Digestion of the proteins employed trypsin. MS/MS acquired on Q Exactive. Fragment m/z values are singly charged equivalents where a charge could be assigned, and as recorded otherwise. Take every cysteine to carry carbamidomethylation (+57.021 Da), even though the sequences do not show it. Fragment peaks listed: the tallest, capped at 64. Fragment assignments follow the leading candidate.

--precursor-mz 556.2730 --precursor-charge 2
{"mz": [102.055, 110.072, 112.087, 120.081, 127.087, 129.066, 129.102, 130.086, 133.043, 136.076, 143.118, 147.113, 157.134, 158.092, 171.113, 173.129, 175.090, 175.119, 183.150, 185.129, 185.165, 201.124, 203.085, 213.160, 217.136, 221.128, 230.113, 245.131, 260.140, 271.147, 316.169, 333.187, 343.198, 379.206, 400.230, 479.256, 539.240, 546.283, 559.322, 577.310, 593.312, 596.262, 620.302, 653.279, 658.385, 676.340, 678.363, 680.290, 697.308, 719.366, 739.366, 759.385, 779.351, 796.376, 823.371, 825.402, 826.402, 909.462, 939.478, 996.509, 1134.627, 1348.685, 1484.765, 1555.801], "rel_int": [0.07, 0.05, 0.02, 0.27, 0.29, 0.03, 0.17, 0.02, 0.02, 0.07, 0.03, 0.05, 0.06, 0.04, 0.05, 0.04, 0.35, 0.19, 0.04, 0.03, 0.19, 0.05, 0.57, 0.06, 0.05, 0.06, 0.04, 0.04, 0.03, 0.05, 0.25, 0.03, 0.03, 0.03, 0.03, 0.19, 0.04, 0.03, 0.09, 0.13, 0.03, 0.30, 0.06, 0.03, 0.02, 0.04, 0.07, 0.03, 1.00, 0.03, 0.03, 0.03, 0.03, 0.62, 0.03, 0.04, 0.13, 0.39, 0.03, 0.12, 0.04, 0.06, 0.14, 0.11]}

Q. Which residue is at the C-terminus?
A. It is arginine (R).

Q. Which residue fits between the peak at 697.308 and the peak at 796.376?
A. Subtraction gives 99.068, which matches the residue mass of valine (V) (99.068).

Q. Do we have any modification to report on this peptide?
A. No modifications to list.

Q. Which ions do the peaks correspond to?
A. 175.12 is y1 +R; 379.21 is y3 +GF; 539.24 is y4 +C; 596.26 is y5 +G; 697.31 is y6 +T; 796.38 is y7 +V; 909.46 is y8 +L; 203.09 is b2 +AM; 316.17 is b3 +L; 158.09 is y1-NH3; 779.35 is y7-NH3; 175.09 is a2; 173.13 is int(VT-CO); 185.17 is int(LV-CO); 201.12 is int(VT); 213.16 is int(LV); 217.14 is int(ML-CO); 245.13 is int(ML); 112.09 is imm(R-NH3); 120.08 is imm(F); 133.04 is imm(C(cam))

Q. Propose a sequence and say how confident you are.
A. AMLVTGCGFR [99%]

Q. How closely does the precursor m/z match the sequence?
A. We calculate m/z 556.2730, so the error is 0.0 ppm.

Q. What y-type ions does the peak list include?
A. y1, y3, y4, y5, y6, y7 and y8.

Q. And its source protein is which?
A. 40S ribosomal protein S27, putative (Tb11.01.1475, Q383V7), residues 72 to 81.